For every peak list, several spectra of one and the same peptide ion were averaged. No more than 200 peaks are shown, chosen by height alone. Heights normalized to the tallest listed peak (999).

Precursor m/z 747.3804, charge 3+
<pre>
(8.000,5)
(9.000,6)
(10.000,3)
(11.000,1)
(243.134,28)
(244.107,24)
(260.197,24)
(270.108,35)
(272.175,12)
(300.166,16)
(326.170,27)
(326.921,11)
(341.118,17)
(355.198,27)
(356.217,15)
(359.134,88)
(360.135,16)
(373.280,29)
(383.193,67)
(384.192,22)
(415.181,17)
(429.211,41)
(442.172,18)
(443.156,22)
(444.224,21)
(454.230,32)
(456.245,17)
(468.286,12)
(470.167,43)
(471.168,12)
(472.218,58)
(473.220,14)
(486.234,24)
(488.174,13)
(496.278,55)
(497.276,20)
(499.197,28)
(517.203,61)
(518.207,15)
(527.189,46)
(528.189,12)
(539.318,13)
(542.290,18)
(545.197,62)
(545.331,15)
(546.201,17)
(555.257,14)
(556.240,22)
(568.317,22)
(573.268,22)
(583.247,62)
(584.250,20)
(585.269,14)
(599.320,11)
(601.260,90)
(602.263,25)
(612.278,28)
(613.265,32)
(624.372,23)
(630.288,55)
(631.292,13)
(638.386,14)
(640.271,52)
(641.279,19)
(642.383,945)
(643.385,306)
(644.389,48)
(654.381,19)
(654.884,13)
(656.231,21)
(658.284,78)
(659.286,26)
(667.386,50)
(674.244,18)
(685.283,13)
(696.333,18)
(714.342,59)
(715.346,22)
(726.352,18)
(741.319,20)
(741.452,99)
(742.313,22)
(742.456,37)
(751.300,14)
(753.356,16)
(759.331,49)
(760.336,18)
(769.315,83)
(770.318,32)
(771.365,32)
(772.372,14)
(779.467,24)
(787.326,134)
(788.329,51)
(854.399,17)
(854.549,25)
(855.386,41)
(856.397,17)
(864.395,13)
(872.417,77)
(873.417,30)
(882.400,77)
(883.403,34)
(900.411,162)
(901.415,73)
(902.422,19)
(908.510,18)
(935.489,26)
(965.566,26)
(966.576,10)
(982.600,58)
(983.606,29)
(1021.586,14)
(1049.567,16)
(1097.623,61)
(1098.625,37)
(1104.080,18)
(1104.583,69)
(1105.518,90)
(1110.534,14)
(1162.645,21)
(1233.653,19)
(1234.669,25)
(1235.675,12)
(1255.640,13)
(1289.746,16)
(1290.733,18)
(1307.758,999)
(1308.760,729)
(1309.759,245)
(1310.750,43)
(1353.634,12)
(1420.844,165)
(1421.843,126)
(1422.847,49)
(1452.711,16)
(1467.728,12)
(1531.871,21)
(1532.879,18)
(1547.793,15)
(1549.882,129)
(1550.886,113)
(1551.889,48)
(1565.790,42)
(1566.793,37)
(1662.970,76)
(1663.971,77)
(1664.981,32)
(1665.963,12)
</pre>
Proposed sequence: GENGWM(ox)EIPIDQLVPGDIIK
Conf.: fairly confident
Not ruled out: GENGW(ox)MEIPIDQLVPGDIIK (doubtful)
Modified residues: oxidation on M6
Molecular formula: C100H158N24O32S
Order not shown by the fragments: G1-M6, P9-I10, Q12-L13, G16-D17, I19-K20
What each peak is under the best match: 243.134 is int. EI | 244.107 is int. GW | 260.197 is y2 | 270.108 is int. PGD | 326.170 is int. PID | 373.280 is y3 | 383.193 is int. PGDI | 384.192 is int. PGDI isotope | 454.230 is int. PIDQ | 456.245 is int. DQLV | 496.278 is int. PGDII | 497.276 is int. PGDII isotope | 527.189 is b5-NH3 | 528.189 is b5-NH3 isotope | 545.331 is y5 | 624.372 is y6-H2O | 642.383 is y6 | 643.385 is y6 isotope | 644.389 is y6 2nd isotope | 654.381 is y12(2+) | 654.884 is y12(2+) isotope | 741.452 is y7 | 742.456 is y7 isotope | 965.566 is y9-NH3 | 966.576 is y9-NH3 isotope | 982.600 is y9 | 983.606 is y9 isotope | 1097.623 is y10 | 1098.625 is y10 isotope | 1289.746 is y12-H2O | 1290.733 is y12-NH3 | 1307.758 is y12 | 1308.760 is y12 isotope | 1309.759 is y12 2nd isotope | 1310.750 is y12 3rd isotope | 1420.844 is y13 | 1421.843 is y13 isotope | 1422.847 is y13 2nd isotope | 1531.871 is y14-H2O | 1532.879 is y14-H2O isotope | 1549.882 is y14 | 1550.886 is y14 isotope | 1551.889 is y14 2nd isotope

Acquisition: organism=Escherichia coli. Fragment ions were generated by HCD.